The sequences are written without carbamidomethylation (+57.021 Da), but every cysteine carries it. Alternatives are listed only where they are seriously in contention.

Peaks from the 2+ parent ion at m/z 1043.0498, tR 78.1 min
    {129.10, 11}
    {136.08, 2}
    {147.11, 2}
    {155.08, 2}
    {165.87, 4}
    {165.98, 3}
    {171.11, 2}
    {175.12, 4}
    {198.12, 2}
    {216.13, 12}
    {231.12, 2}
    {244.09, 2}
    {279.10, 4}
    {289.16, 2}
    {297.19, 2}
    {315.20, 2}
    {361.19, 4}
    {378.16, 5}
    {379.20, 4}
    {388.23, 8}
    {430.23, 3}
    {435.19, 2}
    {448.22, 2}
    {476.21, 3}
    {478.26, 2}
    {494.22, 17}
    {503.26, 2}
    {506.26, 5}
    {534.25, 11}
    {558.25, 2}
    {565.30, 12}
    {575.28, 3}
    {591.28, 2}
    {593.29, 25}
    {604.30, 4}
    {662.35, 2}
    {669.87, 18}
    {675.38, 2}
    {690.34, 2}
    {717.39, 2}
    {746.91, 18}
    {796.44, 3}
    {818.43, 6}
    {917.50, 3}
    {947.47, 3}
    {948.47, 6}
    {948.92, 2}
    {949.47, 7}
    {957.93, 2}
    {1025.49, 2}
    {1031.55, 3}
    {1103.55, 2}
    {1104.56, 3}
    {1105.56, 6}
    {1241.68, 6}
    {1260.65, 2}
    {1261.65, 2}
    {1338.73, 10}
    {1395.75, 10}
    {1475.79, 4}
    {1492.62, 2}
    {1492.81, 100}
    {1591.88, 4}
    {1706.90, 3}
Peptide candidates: {"SKYDVPGPPLNVTITDVNR": "99%"}
Mods: none | Theoretical neutral mass: 2084.0902 Da | Bond coverage: 16 of 18 | Protein: Titin (Ttn, A2ASS6) | Species: Mus musculus
Ion assignments:
mz,ion
175.12,y1
289.16,y2
388.23,y3
503.26,y4
604.30,y5
717.39,y6
818.43,y7
917.50,y8
1031.55,y9
1241.68,y11
1338.73,y12
669.87,y12^2
1395.75,y13
1492.81,y14
746.91,y14^2
1591.88,y15
796.44,y15^2
1706.90,y16
216.13,b2
379.20,b3
494.22,b4
593.29,b5
690.34,b6
1475.79,y14-NH3
198.12,b2-H2O
361.19,b3-H2O
476.21,b4-H2O
575.28,b5-H2O
565.30,a5
662.35,a6
155.08,internal-PG
279.10,internal-YD
378.16,internal-YDV
506.26,internal-KYDV
136.08,imm Y

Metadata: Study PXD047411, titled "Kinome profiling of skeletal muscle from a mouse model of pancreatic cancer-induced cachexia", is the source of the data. This one is from Mus musculus. The study examines how pancreatic cancer-induced cachexia changes the active kinome of skeletal muscle. Mice received orthotopic pancreatic cancer cells or a sham surgery. Quadriceps muscle was collected when tumour-bearing mice showed cachexia and was profiled by kinase inhibitor bead enrichment and LC-MS/MS. Sample details: strain: C57BL/6J; material: quadriceps muscle; extract: multiplexed kinase inhibitor bead enrichment. Cleaved with trypsin. Precursors were fragmented using HCD; instrument: Q Exactive HF.